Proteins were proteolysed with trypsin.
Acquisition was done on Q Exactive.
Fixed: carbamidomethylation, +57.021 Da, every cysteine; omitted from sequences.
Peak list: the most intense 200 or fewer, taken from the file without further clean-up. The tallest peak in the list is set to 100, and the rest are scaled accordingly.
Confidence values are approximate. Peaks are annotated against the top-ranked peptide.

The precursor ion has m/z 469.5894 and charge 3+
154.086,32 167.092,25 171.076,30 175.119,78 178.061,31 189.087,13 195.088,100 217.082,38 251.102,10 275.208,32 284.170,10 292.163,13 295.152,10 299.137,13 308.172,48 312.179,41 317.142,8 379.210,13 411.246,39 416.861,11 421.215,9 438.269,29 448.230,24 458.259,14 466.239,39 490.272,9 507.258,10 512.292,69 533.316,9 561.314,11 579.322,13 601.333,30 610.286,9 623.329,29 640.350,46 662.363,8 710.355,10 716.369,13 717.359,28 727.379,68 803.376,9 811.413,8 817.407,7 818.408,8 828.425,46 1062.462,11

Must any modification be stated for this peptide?
No, there is none to report.

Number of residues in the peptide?
Residue count: 13.

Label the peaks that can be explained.
175.119: y_1 +R, 312.179: y_2 +H, 411.246: y_3 +V, 512.292: y_4 +T, 640.350: y_5 +Q, 727.379: y_6 +S, 828.425: y_7 +T, 195.088: b_2 +GH, 308.172: b_3 +L, 379.210: b_4 +A, 466.239: b_5 +S, 579.322: b_6 +I, 448.230: b_9^2 +TSQ, 295.152: y_2-NH3, 623.329: y_5-NH3, 710.355: y_6-NH3, 811.413: y_7-NH3, 561.314: b_6-H2O, 662.363: b_7-H2O, 167.092: a_2, 171.076: TS-H2O internal, 189.087: TS internal, 317.142: TSQ internal

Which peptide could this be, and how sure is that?
1. GHLASITSQTVHR 99%
Probable second peptide in the scan: KITDETDYYKK (3+, m/z 468.57): 275.208: y_2, 438.269: y_3, 458.259: b_4, 601.333: y_4, 803.376: b_7, 817.407: y_6